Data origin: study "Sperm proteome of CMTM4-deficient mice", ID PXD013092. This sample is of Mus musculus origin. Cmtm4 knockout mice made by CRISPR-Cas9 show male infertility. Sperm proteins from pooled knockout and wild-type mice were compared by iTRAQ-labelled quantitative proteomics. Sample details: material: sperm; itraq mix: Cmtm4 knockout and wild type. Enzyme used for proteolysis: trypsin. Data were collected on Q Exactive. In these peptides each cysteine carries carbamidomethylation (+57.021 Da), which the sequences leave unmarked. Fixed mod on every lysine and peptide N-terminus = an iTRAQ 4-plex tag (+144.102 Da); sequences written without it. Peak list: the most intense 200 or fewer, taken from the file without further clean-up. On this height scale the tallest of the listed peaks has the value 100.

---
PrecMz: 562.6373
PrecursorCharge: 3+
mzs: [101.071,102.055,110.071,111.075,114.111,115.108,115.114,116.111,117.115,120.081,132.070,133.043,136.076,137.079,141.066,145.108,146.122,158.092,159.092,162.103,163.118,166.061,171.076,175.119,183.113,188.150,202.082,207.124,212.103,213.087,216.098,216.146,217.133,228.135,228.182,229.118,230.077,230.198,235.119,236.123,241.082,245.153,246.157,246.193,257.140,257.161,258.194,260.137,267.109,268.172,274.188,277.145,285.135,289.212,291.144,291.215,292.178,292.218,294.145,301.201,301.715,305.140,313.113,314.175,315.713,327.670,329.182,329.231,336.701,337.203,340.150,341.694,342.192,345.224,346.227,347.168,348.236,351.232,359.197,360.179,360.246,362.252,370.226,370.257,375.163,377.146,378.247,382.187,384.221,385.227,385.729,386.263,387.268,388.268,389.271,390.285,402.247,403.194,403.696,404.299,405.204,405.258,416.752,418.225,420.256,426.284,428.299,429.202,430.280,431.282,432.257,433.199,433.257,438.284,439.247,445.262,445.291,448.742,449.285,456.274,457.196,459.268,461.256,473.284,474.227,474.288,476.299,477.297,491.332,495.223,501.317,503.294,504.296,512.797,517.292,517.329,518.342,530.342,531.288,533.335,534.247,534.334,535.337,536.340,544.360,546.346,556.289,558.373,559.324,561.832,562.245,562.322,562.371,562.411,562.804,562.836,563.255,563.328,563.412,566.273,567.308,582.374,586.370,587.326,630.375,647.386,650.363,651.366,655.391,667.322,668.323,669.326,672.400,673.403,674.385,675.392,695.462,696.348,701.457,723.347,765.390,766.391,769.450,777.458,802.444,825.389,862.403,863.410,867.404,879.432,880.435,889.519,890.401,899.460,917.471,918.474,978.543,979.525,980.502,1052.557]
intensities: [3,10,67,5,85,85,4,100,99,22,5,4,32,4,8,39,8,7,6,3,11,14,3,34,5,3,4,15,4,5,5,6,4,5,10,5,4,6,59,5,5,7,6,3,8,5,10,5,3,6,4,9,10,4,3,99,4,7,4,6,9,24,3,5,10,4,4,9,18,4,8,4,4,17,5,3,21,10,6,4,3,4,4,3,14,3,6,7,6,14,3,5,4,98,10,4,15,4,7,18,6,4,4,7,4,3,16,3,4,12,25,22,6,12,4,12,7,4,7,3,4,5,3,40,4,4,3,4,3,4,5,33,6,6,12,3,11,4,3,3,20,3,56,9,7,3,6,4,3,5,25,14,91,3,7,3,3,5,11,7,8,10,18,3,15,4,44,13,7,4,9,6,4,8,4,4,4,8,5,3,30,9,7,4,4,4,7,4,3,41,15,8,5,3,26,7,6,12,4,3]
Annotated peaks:
291.22,y1
388.27,y2
535.34,y3
268.17,y3²⁺
672.40,y4
336.70,y4²⁺
769.45,y5
385.23,y5²⁺
258.19,b1
345.22,b2
402.25,b3
473.28,b4
586.37,b5
673.40,b6
802.44,b7
917.47,b8
274.19,y1-NH3
370.26,y2-H2O
517.33,y3-H2O
655.39,b6-H2O
899.46,b8-H2O
230.20,a1
445.29,a4
558.37,a5
216.10,internal-SGA
329.18,internal-SGAL
382.19,internal-PHF
102.06,imm(E)
110.07,imm(H)
120.08,imm(F)
145.11,intact tag
114.11,reporter
115.11,reporter
115.11,reporter
116.11,reporter
117.12,reporter
111.08,imm(H) 13C
292.22,y1 13C
337.20,y4²⁺ 13C
346.23,b2 13C
385.73,y5²⁺ 13C
389.27,y2 13C
474.29,b4 13C
536.34,y3 13C
918.47,b8 13C
Suggested sequence: LSGALSEDPHFPK 0.90
Calculated mass: 1684.9028 Da; Error: -7.5 ppm; Intensity explained: 44%; Cleavages seen: 12 of 12; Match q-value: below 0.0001; Protein match: Sulfhydryl oxidase 1 (Qsox1, Q8BND5); Species: Mus musculus; Observed mass: 1684.890 Da